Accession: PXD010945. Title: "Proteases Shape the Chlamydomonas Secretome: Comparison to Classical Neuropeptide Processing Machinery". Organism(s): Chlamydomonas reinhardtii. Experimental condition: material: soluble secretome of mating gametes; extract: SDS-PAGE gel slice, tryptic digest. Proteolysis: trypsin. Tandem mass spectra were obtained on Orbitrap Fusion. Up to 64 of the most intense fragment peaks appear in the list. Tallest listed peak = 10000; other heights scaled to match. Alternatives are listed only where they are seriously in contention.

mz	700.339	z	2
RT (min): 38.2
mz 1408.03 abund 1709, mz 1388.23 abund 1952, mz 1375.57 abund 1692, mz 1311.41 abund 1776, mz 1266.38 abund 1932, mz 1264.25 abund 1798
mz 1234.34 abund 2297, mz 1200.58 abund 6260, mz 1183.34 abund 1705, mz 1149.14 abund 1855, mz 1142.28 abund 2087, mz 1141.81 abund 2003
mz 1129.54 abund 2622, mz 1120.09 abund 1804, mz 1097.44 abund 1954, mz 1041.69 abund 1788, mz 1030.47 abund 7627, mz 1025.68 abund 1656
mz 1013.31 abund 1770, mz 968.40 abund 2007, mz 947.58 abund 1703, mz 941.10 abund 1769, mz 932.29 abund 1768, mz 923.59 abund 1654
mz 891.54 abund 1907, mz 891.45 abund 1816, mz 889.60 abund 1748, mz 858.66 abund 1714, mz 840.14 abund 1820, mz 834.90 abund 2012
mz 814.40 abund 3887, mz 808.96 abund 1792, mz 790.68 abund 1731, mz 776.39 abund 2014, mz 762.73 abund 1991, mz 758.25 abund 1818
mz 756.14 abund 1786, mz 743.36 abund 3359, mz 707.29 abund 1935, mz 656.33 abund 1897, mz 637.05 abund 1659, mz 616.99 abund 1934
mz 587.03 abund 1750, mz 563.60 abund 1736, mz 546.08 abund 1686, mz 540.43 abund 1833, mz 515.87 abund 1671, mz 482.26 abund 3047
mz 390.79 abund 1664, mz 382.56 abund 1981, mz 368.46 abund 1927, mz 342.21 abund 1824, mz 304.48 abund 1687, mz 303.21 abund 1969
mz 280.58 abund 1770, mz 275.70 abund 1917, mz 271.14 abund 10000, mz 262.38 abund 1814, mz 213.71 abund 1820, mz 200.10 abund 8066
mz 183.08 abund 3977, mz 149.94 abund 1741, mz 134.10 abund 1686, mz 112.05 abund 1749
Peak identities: {"y4": 482.26, "y6 +SS": 656.33, "y7 +S": 743.36, "y8 +A": 814.40, "y10 +SE": 1030.47, "y11 +V": 1129.54, "y12 +A": 1200.58, "b2 +AQ": 200.10, "b3 +A": 271.14, "b2-17": 183.08}
Best hit: AQAVSEASSSTSFK
Confidence: 0.99
Other candidates: none found
PTMs: none; Calculated mass: 1398.6627 Da; Share of listed intensity explained: 34%; Bonds covered: 7 of 13; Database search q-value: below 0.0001; From protein: Uncharacterized protein (CHLRE_07g336450v5, A8JCI0); Protein positions: 28-41; Observed mass: 1398.663 Da; Stretches of unproven order: A1-Q2, S5-E6, T11-K14